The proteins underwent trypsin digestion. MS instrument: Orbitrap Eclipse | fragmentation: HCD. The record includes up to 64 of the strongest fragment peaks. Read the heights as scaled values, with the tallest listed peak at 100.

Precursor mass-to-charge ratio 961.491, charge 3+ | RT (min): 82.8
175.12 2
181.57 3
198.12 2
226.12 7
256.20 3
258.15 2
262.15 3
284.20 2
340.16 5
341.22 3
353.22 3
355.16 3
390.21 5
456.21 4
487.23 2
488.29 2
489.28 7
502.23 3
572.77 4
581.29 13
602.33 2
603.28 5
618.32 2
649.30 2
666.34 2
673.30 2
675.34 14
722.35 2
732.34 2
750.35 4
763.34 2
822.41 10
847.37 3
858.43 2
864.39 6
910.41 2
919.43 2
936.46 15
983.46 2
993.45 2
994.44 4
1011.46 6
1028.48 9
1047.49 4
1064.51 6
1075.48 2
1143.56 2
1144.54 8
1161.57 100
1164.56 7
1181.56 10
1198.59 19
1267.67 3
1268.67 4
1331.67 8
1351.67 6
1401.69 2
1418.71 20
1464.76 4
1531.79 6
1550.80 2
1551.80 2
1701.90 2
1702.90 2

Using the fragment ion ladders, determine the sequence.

A precursor at m/z 961.491 with charge 3+ means a neutral mass of 2881.451 Da.

y-ion ladder, read starting at the C-terminus, from H2O plus a proton (19.018):
y1 175.12: +156.10 = R
y2 262.15: +87.03 = S
y3 390.21: +128.06 = Q
y4 489.28: +99.07 = V
y5 618.32: +129.04 = E
y6 675.34: +57.02 = G
y7 822.41: +147.07 = F
y8 936.46: +114.05 = N
y9 1064.51: +128.05 = Q
y10 1161.57: +97.06 = P
y ion 1331.67: +170.10 = possibly A + V, or G + L/I
y ion 1418.71: +87.04 = S
y ion 1531.79: +113.08 = L/I
y ion 1701.90: +170.11 = possibly A + V, or G + L/I
Final y -> MH+: 1180.56 = unidentified residues

From the N-terminus, the b series, with one proton (1.007) as its origin:
b ion 456.21: +455.20 = unidentified residues
b ion 603.28: +147.07 = F
b ion 750.35: +147.07 = F
b ion 864.39: +114.04 = N
b ion 1011.46: +147.07 = F
b ion 1181.56: +170.10 = possibly A + V, or G + L/I
b ion 1351.67: +170.11 = possibly A + V, or G + L/I
b ion 1464.76: +113.09 = L/I
b ion 1551.80: +87.04 = S

What the steps support is {455.20}FFNF{170.10}{170.11}LS{170.10}PQNFGEVQSR; they leave the rest open. L = Leu or Ile.

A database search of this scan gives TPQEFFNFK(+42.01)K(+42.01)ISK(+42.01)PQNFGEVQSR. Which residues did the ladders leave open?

455.20: TPQE, 455.202 by calculation
170.10: K(+42.01), 170.106 by calculation
170.11: K(+42.01), 170.106 by calculation
170.10: K(+42.01), 170.106 by calculation
Its calculated mass is 2881.440 Da, and the precursor gives 2881.451.

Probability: 90%
Assignments:
1161.57	y10
1418.71	y12
936.46	y8
675.34	y6
581.29	y10²⁺
1181.56	b9
822.41	y7
1331.67	y11
1144.54	y10-NH3
226.12	internal PQ
489.28	y4
1011.46	b8
1351.67	b10
1064.51	y9
1531.79	y13
864.39	b7
390.21	y3
603.28	b5
340.16	internal PQN
750.35	b6
1464.76	b11
572.77	y10-NH3²⁺
456.21	b4
994.44	b8-NH3
1047.49	y9-NH3
262.15	y2
256.20	internal K(+42.01)I-CO
355.16	internal PQE
502.23	internal PQEF
341.22	internal K(+42.01)K(+42.01)
847.37	b7-NH3
487.23	internal PQNF
1143.56	y10-H2O
1401.69	y12-NH3
649.30	internal PQEFF
175.12	y1
1551.80	b12
1702.90	y14 M+1
488.29	internal FK(+42.01)K(+42.01)
666.34	y11²⁺
763.34	internal PQEFFN
993.45	b8-H2O
618.32	y5
983.46	a8
1701.90	y14
198.12	internal PQ-CO
919.43	y8-NH3
258.15	internal SK(+42.01)
732.34	b6-H2O
722.35	a6
602.33	internal NFK(+42.01)K(+42.01)
673.30	internal PQNFGE
284.20	internal K(+42.01)I